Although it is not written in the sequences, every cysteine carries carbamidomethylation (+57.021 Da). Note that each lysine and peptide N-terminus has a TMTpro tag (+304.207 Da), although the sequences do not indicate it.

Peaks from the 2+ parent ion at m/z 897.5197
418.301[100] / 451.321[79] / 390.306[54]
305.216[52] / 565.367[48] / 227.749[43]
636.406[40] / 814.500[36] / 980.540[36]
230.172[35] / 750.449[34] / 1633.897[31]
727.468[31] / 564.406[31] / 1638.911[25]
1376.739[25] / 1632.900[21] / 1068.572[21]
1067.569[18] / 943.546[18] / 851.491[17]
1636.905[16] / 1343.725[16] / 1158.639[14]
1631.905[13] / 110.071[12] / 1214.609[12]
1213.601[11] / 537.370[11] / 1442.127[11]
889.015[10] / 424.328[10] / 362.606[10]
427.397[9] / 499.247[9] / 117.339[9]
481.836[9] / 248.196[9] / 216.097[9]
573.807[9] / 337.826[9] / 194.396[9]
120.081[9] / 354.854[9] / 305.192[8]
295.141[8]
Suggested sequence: IFANTESYLK
Certainty: 99%
Molecular formula: C71[13C]14H134N14[15N]4O23 | Error: +1.6 ppm | Backbone bonds with an ion: 9 of 9 | Source protein: Nuclear cap-binding protein subunit 1 (NCBP1, Q09161) | Measured neutral mass: 1793.025 Da
Peak annotations:
  120.081 immonium F
  216.097 int(NT)
  305.216 intact tag
  390.306 a1
  418.301 b1
  451.321 y1
  537.370 a2
  564.406 y2
  565.367 b2
  636.406 b3
  727.468 y3
  750.449 b4
  814.500 y4
  851.491 b5
  889.015 p-NH3++
  943.546 y5
  980.540 b6
  1067.569 b7
  1068.572 b7 isotope
  1158.639 y7
  1213.601 b8-NH3
  1214.609 b8-NH3 isotope
  1343.725 b9
  1376.739 y9

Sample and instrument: The sample was taken from Homo sapiens. The sample: material: cells. Cleaved with trypsin. Precursor fragmentation: HCD.